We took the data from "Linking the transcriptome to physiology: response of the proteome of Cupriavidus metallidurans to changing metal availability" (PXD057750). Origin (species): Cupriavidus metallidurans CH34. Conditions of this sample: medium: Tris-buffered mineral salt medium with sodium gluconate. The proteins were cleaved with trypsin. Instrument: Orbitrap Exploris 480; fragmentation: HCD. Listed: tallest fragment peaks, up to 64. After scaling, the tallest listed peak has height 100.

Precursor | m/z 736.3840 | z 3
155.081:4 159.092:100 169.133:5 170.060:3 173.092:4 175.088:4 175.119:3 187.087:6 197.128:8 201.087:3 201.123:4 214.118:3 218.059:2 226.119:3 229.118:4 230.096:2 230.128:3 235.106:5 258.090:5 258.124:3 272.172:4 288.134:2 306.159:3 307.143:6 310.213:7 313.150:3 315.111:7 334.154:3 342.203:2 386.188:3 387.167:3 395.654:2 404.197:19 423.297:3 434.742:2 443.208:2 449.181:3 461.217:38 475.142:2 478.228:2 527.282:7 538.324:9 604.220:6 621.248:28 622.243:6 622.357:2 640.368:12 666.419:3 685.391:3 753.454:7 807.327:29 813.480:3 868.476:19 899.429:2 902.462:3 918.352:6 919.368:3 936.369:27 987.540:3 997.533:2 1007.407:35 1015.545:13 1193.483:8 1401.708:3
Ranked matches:
* VNLANAGLGAVSQLC[+57.0215]GM[+15.9949]LFQK	40%
Precursor neutral mass: 2206.130 Da
Peak labels:
y7: 899.43
y19(2+): 997.53
b2: 214.12
Another precursor seems to contribute: SDKPVLLDFWAEWC[+57.0215]GPC[+57.0215]K, charge 3, m/z 736.68; its peaks: y2 307.14, y3 404.20, y4 461.22, b5 527.28, y5 621.25, b6 640.37, b7 753.45, y6 807.33, b8 868.48, y7 936.37, y8 1007.41, b9 1015.55, y9 1193.48, b12 1401.71